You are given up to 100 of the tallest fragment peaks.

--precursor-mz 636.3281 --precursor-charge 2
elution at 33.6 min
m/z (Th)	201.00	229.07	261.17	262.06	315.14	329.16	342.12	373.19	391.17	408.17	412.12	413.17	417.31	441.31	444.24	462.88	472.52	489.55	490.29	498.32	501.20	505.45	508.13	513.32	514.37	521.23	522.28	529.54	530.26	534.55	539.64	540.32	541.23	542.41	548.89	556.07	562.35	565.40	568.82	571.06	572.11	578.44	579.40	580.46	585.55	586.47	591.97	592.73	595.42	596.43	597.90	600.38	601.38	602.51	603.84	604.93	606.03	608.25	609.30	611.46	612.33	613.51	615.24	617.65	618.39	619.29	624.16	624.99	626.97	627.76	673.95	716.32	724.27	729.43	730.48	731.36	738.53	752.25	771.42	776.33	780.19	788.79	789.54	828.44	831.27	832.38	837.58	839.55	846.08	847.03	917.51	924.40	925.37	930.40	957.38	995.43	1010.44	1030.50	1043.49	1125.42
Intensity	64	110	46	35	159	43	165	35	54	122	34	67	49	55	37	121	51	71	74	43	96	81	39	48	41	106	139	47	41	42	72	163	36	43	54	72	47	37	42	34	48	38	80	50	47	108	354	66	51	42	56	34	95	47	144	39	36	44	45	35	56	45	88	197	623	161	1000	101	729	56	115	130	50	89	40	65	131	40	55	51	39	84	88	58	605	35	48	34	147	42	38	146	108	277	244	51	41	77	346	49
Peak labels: 229.07 [b(2)], 315.14 [y(3)], 342.12 [b(3)], 413.17 [a(4)], 441.31 [b(4)], 444.24 [y(4)], 501.20 [y(5)], 522.28 [y(10)++], 615.24 [a(6)], 626.97 [p-H2O++], 716.32 [y(7)], 771.42 [b(7)], 828.44 [b(8)], 831.27 [y(8)], 832.38 [y(8) isotope], 930.40 [y(9)], 957.38 [b(9)], 1043.49 [y(10)], 1125.42 [b(11)]
Best candidate: VELVN[+0.9840]SQGEPAK
How sure: very high
Modified residues: deamidation on N5 | Formula: C54H90N14O21 | Monoisotopic mass: 1270.6405 Da | Precursor error: +0.9 ppm | Observed mass: 1270.642 Da | Order not fixed by the main ion series: V1-E2, S6-Q7, P10-A11

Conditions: The proteins underwent trypsin digestion. Instrument used: LTQ Orbitrap Velos. Fragmentation used: CID. Expect fragment mass errors of up to 0.5 m/z.